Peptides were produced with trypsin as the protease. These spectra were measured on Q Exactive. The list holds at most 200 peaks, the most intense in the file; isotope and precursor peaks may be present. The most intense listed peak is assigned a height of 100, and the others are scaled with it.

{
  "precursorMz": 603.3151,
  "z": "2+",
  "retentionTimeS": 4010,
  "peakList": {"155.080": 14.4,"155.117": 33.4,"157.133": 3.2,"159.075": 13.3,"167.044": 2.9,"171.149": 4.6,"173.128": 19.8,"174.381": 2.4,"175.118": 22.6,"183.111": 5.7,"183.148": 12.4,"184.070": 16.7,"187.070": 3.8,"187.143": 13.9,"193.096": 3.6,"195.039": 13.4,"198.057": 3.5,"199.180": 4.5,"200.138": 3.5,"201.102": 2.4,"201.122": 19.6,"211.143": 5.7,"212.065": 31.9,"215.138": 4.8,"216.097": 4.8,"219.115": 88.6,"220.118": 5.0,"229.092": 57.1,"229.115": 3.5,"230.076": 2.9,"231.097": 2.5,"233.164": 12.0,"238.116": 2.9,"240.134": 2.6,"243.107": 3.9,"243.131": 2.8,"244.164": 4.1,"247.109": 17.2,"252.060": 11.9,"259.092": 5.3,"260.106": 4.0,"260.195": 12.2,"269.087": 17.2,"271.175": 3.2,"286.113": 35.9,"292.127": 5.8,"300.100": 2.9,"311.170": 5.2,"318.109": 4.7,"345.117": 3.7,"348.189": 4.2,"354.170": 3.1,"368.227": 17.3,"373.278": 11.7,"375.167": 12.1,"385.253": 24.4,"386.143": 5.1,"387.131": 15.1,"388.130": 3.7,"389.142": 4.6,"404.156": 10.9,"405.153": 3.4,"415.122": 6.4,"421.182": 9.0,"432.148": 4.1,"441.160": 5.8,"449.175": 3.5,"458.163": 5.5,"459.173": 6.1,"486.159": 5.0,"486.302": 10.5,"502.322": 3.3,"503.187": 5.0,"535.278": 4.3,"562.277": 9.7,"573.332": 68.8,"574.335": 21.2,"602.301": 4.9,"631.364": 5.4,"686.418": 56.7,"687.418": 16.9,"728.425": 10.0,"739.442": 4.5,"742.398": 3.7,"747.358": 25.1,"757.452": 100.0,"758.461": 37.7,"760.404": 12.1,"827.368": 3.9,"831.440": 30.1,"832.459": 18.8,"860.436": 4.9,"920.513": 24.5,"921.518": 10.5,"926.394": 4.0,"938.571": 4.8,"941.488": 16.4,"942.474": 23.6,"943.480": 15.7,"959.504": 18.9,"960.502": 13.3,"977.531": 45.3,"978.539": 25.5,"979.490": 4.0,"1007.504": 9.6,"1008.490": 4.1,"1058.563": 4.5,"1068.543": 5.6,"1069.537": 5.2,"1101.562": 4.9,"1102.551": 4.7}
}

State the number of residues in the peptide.
Residues: 11.

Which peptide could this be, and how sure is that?
  NNGYAISTPIR, 99%

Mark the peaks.
y7 at 757.45 | y5 at 573.33 | b2 at 229.09 | y6 at 686.42 | y9 at 977.53 | y7 isotope at 758.46 | b3 at 286.11 | b2-NH3 at 212.07 | y9 isotope at 978.54 | y8 at 920.51 | y3 at 385.25 | y1 at 175.12 | y5 isotope at 574.34 | int IS-CO at 173.13 | int IS at 201.12 | y3-NH3 at 368.23 | b3-NH3 at 269.09 | y6 isotope at 687.42 | int PI-CO at 183.15 | y8 isotope at 921.52 | y4 at 486.30 | a4 at 421.18 | int GYA at 292.13 | int PI at 211.14 | int IS-H2O at 183.11 | b5-NH3 at 503.19 | y7-H2O at 739.44 | int YAI at 348.19 | b4-NH3 at 432.15 | b4 at 449.18 | y2-NH3 at 271.18

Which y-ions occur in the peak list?
y1, y3, y4, y5, y6, y7, y8 and y9.